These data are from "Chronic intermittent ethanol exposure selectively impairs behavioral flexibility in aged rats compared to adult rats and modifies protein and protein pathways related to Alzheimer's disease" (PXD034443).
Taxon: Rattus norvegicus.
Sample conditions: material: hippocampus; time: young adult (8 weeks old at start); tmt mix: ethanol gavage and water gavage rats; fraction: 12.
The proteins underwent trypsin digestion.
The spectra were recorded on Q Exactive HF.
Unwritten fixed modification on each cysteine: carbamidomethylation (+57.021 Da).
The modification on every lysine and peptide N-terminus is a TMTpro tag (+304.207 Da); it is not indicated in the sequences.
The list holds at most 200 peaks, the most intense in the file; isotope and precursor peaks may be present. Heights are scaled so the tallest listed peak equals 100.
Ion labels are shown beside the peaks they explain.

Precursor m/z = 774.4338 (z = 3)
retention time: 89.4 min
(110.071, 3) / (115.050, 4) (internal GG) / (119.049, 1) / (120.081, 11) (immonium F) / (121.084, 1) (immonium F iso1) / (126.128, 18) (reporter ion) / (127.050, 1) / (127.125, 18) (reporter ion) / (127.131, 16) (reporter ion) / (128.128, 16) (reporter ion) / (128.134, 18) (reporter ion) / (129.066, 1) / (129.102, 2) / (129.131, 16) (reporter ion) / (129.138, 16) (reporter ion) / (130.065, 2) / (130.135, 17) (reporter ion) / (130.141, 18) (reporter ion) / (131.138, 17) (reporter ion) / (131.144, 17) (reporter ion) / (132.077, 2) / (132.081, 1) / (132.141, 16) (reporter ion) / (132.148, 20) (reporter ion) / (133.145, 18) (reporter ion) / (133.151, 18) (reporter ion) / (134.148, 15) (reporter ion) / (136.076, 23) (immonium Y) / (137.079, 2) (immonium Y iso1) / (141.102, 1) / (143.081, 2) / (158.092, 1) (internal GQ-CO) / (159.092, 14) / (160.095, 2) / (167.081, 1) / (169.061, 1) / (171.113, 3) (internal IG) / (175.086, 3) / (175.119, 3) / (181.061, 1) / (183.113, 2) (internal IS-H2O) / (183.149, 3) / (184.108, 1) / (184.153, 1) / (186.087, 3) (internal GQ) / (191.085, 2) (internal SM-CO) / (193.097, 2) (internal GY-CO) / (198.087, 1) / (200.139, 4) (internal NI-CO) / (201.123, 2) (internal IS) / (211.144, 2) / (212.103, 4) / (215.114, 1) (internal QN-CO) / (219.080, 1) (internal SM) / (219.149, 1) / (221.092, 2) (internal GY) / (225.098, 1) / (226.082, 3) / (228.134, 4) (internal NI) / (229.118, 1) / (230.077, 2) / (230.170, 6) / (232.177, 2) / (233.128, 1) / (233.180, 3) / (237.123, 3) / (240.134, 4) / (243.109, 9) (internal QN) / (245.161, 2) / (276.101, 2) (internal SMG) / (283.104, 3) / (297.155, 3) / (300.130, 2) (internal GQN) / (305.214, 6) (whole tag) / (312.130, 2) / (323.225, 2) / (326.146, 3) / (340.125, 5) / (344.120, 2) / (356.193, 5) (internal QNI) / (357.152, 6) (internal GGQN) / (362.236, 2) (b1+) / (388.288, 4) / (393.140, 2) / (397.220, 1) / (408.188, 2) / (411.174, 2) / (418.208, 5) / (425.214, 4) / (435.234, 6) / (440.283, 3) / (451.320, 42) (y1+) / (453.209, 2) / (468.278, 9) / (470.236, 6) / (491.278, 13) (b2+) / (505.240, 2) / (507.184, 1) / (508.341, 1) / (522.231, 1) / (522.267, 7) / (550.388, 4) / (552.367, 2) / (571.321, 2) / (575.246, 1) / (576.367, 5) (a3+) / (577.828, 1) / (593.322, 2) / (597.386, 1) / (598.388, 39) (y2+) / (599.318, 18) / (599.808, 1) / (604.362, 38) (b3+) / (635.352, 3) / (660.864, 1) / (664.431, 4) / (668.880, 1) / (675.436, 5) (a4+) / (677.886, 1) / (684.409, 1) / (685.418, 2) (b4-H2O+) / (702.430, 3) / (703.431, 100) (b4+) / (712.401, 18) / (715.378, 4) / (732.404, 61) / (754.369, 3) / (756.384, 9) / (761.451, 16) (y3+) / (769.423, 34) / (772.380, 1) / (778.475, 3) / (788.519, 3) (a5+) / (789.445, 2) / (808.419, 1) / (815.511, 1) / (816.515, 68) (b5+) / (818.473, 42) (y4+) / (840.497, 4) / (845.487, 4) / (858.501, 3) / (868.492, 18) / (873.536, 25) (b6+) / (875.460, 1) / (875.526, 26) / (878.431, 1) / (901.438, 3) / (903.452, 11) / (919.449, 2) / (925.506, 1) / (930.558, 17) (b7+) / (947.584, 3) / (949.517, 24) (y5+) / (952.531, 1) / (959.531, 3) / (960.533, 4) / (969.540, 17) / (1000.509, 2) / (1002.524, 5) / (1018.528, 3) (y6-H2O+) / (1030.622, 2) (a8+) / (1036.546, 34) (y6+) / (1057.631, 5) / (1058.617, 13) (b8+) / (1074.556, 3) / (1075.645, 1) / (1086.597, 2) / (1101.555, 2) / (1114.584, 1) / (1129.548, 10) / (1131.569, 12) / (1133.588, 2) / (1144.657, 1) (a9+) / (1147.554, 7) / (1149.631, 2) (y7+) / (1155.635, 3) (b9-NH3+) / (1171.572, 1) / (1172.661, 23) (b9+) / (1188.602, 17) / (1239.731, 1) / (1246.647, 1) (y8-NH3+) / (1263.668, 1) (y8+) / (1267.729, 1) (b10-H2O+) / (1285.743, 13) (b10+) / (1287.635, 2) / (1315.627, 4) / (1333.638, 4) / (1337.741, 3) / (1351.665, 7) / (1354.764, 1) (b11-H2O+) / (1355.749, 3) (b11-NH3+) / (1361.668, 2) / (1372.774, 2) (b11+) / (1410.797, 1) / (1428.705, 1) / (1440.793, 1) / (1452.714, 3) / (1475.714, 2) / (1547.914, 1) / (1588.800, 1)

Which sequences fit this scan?
GEIVIGGQNISMGYFK
Confidence: confident, 99%

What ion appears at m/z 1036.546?
The signal at m/z 1036.546 corresponds to y6+, namely the last 6 residues (SMGYFK), charge 1+.